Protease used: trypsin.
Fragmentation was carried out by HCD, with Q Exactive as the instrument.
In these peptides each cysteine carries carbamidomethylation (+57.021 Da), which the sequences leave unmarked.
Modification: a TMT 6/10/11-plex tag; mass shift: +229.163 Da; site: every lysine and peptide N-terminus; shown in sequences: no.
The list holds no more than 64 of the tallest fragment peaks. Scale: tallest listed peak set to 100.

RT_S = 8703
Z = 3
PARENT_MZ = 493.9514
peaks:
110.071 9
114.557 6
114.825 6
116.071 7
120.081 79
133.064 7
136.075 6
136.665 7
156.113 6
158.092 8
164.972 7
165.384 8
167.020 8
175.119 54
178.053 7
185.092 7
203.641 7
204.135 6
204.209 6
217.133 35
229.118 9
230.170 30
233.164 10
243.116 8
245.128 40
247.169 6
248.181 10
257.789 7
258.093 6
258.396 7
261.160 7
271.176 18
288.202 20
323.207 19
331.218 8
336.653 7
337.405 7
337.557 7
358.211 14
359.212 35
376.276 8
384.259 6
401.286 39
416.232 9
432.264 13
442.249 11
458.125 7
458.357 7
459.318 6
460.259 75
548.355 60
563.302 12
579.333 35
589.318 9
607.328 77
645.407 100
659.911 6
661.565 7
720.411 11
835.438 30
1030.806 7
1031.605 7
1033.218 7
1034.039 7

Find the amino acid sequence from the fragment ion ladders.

The precursor at m/z 493.9514 with charge 3+ has a neutral mass of 1478.832 Da.

The y ions, taken from the C-terminus, build up from water plus a proton (19.018):
y1 175.119: +156.101 = R
y2 288.202: +113.083 = L/I
y3 401.286: +113.084 = L/I
y4 548.355: +147.069 = F
y5 645.407: +97.052 = P
The whole peptide (MH+) lies 834.43 above the last y ion, matching residues not identified by this step

b ladder, starting at 1.007 for a proton, read from the N-terminus:
b1 359.212: +358.205 = E with the terminal +229.16
b2 460.259: +101.047 = T
b3 607.328: +147.069 = F
b4 720.411: +113.083 = L/I
b5 835.438: +115.027 = D

Matched peptide: ETFLDPFILR. Calculated mass: 1478.834 Da. The masses do not tell L from I, so that choice is not read from the ladders.

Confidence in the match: 0.99
Marked peaks:
ion	m/z
F immonium	120.081
y1-NH3	158.092
y1	175.119
int. PF-CO	217.133
int. LD	229.118
tag ion	230.170
int. FL-CO	233.164
int. PF	245.128
int. FL	261.160
y2-NH3	271.176
y2	288.202
y5++	323.207
a1	331.218
int. PFI	358.211
b1	359.212
y3-NH3	384.259
y3	401.286
a2	432.264
b2-H2O	442.249
b2	460.259
y4	548.355
a3	579.333
b3-H2O	589.318
b3	607.328
y5	645.407
b4	720.411
b5	835.438